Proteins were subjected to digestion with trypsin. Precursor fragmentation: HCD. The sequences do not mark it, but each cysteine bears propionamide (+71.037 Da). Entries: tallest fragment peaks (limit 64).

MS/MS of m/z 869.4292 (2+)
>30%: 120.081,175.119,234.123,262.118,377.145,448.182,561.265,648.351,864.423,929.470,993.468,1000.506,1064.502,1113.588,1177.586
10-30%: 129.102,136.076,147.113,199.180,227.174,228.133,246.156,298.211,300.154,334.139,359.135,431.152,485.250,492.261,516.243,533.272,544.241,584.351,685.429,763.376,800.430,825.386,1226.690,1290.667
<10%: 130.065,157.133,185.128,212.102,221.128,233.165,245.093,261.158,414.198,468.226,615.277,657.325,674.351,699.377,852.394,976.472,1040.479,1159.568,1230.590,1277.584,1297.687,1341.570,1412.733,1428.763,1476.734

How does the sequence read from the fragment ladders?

The 2+ precursor at m/z 869.4292 corresponds to a neutral mass of 1736.844 Da.

y ladder as read from the C-terminus, with water plus a proton (19.018) as the base:
y1 175.119: +156.101 = R
y2 246.156: +71.037 = A
y4 492.261: +246.105 = a gap that could be M(+15.99) + V
y? 648.351: +156.090 = a gap that could be R, or G + V
y? 763.376: +115.025 = D
y? 864.423: +101.047 = T
y? 993.468: +129.045 = E
y? 1064.502: +71.034 = A
y? 1177.586: +113.084 = L/I
y? 1290.667: +113.081 = L/I
y? 1476.734: +186.067 = a gap that could be W, or A + D, or E + G
Last y -> MH+ (whole peptide): 261.12 = a gap that could be F + N

b fragments, read from the N-terminus, starting with one proton (1.007):
b2 262.118: +261.111 = a gap that could be F + N
b3 377.145: +115.027 = D
b4 448.182: +71.037 = A
b5 561.265: +113.083 = L/I
b6 674.351: +113.086 = L/I

Combined: [gap 261.111]DALLAETD[gap 156.090][gap 246.105]AR. These steps give only the mass of each gap. Leu and Ile weigh the same, so both are written L.

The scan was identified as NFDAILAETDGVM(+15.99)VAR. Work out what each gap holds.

Gap 261.111 -> NF (261.111)
Gap 156.090 -> GV (156.090)
Gap 246.105 -> M(+15.99)V (246.104)
The peptide's calculated mass is 1736.840 Da.

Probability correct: 99%
Peak identities: immonium F = 120.081; AI-CO internal = 157.133; y1 = 175.119; AI internal = 185.128; IL-CO internal = 199.180; IL internal = 227.174; a2 = 234.123; b2-NH3 = 245.093; y2 = 246.156; b2 = 262.118; AIL internal = 298.211; DAI internal = 300.154; FDA internal = 334.139; b3-H2O = 359.135; b3 = 377.145; b4-NH3 = 431.152; b4 = 448.182; y4 = 492.261; a5 = 533.272; b5-NH3 = 544.241; b5 = 561.265; y6-CH4SO = 584.351; y6 = 648.351; b6-NH3 = 657.325; b6 = 674.351; y7-CH4SO = 699.377; y7 = 763.376; y8-CH4SO = 800.430; y8 = 864.423; y9-CH4SO = 929.470; y9 = 993.468; y10-CH4SO = 1000.506; y10 = 1064.502; y11-CH4SO = 1113.588; y11-H2O = 1159.568; y11 = 1177.586; y12 = 1290.667; y14-CH4SO = 1412.733; y14 = 1476.734